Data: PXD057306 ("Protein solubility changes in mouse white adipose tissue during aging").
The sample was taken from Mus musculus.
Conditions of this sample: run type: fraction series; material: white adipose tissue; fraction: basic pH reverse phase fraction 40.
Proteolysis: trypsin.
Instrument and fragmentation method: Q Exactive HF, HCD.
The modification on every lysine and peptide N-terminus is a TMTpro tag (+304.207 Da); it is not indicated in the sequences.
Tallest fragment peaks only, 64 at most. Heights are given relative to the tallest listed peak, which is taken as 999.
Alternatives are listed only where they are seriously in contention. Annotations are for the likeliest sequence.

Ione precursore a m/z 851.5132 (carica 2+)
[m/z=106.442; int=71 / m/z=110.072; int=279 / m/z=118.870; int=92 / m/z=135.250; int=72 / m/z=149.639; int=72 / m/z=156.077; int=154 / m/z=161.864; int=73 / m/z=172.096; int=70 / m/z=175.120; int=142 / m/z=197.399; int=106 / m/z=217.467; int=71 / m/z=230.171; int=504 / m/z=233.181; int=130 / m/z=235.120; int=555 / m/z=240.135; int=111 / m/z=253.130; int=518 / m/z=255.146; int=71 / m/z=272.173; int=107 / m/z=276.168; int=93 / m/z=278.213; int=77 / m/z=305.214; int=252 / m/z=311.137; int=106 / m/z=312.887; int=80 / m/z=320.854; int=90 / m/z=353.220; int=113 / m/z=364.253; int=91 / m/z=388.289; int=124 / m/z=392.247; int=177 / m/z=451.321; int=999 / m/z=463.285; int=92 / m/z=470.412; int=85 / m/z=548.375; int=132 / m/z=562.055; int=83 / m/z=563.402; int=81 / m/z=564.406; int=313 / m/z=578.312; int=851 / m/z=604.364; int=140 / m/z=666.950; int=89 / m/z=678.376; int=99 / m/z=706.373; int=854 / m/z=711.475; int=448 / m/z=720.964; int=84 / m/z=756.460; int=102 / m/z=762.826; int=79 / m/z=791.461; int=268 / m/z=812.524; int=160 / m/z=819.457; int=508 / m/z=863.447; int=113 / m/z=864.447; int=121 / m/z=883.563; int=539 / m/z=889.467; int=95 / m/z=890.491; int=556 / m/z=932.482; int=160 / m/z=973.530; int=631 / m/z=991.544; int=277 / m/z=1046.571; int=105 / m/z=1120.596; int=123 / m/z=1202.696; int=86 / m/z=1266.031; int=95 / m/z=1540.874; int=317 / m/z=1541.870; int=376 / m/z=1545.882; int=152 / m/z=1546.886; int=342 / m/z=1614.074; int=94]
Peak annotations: 305.214: cleaved tag | 364.253: a1 | 392.247: b1 | 451.321: y1 | 463.285: b2 | 564.406: y2 | 578.312: b3 | 678.376: a4 | 706.373: b4 | 711.475: y3 | 791.461: a5 | 812.524: y4 | 819.457: b5 | 883.563: y5 | 890.491: b6 | 973.530: b7-H2O | 991.544: b7 | 1120.596: b8-H2O
Interpretation: SADQLATFLK
Match confidence: very strong
Other candidates: none close
Elemental formula: C65[13C]14H130N14[15N]4O22; Mass error: +9.4 ppm; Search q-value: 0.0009; Source protein: FRY like transcription coactivator (Fryl, F8VQ05); Protein's organism: Mus musculus; Measured neutral mass: 1701.012 Da